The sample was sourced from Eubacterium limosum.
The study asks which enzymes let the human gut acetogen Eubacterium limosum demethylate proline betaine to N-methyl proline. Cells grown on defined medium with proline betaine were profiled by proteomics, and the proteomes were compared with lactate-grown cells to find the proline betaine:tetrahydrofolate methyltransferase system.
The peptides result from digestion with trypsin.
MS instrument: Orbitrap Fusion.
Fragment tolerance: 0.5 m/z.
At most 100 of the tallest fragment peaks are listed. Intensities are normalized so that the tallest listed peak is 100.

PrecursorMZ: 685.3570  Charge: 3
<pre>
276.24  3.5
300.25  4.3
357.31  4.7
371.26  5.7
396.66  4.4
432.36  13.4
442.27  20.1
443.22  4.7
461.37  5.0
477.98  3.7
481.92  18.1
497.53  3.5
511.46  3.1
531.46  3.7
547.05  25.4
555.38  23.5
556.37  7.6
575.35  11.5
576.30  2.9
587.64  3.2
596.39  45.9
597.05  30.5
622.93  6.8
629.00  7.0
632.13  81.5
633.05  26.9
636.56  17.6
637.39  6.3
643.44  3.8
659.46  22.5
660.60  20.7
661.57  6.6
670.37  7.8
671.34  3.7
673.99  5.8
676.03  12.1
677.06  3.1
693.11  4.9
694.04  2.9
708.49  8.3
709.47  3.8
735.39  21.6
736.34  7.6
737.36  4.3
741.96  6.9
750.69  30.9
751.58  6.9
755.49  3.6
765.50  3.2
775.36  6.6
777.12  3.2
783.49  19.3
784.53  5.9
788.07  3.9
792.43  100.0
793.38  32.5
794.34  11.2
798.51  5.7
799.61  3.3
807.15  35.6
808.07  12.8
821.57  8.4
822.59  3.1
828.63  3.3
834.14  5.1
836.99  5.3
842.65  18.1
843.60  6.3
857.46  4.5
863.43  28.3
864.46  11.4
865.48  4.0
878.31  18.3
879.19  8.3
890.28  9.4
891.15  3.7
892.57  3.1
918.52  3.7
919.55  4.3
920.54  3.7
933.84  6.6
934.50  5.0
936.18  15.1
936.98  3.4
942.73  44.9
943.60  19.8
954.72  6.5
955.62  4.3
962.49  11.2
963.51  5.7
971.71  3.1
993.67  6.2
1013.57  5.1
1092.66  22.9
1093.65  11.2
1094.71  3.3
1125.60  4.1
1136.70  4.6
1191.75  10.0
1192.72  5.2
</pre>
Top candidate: AVEAAIDLPLVVAGC[Carbamidomethyl]NNAEK, 99%
Calculated mass: 2053.0514 Da; Precursor mass error: -1.1 ppm; Explained intensity: 65%; Cleavages seen: 15 of 19; Observed mass: 2053.049 Da
What each peak is: y2 = 276.24 | b3 = 300.25 | b4 = 371.26 | y8++ = 432.36 | b5 = 442.27 | y4 = 461.37 | y9++ = 481.92 | b11++ = 547.05 | b6 = 555.38 | b6 isotope = 556.37 | y5 = 575.35 | y5 isotope = 576.30 | b12++ = 596.39 | b13++ = 632.13 | y12++ = 636.56 | b7 = 670.37 | b7 isotope = 671.34 | y6 = 735.39 | y6 isotope = 736.34 | y14++ = 750.69 | b8-H2O = 765.50 | y7-NH3 = 775.36 | b8 = 783.49 | b8 isotope = 784.53 | y7 = 792.43 | y7 isotope = 793.38 | y15++ = 807.15 | y16++ = 842.65 | y8 = 863.43 | y8 isotope = 864.46 | y17++ = 878.31 | b18++ = 890.28 | y18++ = 942.73 | y9 = 962.49 | y9 isotope = 963.51 | b10 = 993.67 | b11 = 1092.66 | b11 isotope = 1093.65 | b12 = 1191.75 | b12 isotope = 1192.72